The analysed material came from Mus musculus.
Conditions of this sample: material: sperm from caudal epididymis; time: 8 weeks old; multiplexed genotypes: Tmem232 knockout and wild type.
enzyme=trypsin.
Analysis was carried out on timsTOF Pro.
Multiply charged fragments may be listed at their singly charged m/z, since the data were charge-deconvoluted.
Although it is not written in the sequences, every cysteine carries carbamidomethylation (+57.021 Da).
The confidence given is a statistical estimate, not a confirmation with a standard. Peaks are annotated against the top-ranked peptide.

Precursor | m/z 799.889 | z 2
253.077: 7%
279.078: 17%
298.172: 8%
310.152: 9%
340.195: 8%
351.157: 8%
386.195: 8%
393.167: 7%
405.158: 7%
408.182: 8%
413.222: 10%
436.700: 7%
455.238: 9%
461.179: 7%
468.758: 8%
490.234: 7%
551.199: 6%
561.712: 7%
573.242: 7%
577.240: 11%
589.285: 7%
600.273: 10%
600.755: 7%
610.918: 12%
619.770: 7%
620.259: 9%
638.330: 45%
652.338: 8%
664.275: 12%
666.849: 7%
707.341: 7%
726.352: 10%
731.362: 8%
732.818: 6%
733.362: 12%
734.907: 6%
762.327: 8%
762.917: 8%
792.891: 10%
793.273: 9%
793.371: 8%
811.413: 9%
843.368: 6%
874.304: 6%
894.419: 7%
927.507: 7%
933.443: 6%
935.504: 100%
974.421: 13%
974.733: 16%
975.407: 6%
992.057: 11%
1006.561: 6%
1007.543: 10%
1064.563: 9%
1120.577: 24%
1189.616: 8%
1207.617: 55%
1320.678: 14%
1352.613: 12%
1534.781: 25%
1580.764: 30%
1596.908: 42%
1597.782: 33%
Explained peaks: 413.222: y3+; 638.330: y5+; 935.504: y8+; 1006.561: y9+; 1120.577: y11+; 1207.617: y12+; 1320.678: y13+; 279.078: b2+; 664.275: b7+; 707.341: y6-H2O+; 1189.616: y12-H2O+; 652.338: y13-NH3++; 461.179: b4-H2O+; 600.273: b7-CH4SO+; 298.172: int. PLS
Putative peptide: MM[Oxidation]LSGGAPLSPQTHR [low, 55%]; else M[Oxidation]MLSGGAPLSPQTHR [low, 45%]